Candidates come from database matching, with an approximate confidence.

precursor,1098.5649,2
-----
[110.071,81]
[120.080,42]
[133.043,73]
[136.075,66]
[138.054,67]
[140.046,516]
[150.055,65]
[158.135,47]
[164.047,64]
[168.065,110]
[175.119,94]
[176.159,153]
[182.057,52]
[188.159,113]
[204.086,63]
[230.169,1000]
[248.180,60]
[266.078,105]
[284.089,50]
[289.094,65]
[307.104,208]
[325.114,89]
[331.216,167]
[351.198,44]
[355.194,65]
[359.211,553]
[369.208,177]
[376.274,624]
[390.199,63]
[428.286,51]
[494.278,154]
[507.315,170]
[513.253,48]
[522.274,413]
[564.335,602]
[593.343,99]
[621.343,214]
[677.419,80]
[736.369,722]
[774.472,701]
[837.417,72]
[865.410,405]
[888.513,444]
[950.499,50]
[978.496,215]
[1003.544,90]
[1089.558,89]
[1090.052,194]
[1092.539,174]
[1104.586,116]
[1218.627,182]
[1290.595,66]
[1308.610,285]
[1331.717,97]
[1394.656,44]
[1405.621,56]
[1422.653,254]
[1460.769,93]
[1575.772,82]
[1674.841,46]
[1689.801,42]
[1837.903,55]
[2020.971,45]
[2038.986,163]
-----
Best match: (tmt)-EYVDELNTDNPLGMK(tmt) [near certain, 99%]
Mods: a TMT 6/10/11-plex tag on the N-terminus and a TMT 6/10/11-plex tag on K15; Precursor mass error: -1.5 ppm; Explained intensity: 75%; Backbone bonds with an ion: 14 of 14; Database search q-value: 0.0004; Source protein: ubiquitinyl hydrolase 1 (NEMVEDRAFT_v1g241051, A7RVV5); Taxon: Nematostella vectensis; Order not fixed by the main ion series: none
Ion assignments: immonium Y 136.075 | intact tag 230.169 | a1+ 331.216 | b1+ 359.211 | y1+ 376.274 | a2+ 494.278 | y2+ 507.315 | b2+ 522.274 | y3+ 564.335 | a3+ 593.343 | b3+ 621.343 | y4+ 677.419 | b4+ 736.369 | y5+ 774.472 | a5+ 837.417 | b5+ 865.410 | y6+ 888.513 | a6+ 950.499 | b6+ 978.496 | y7+ 1003.544 | precursor-H2O++ 1089.558 | precursor-NH3++ 1090.052 | b7+ 1092.539 | y8+ 1104.586 | y9+ 1218.627 | b9-H2O+ 1290.595 | b9+ 1308.610 | y10+ 1331.717 | a10+ 1394.656 | b10-NH3+ 1405.621 | b10+ 1422.653 | y12+ 1575.772 | y13+ 1674.841 | b13+ 1689.801 | y14+ 1837.903

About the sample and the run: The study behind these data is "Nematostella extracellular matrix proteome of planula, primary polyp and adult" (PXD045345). The sample was sourced from Nematostella vectensis. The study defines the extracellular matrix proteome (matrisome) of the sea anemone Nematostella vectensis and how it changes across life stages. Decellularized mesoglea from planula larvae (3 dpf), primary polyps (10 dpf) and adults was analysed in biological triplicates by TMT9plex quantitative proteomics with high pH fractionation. Conditions of this sample: material: decellularized mesoglea (extracellular matrix). The proteins had been digested by trypsin. Note that the instrument was Q Exactive.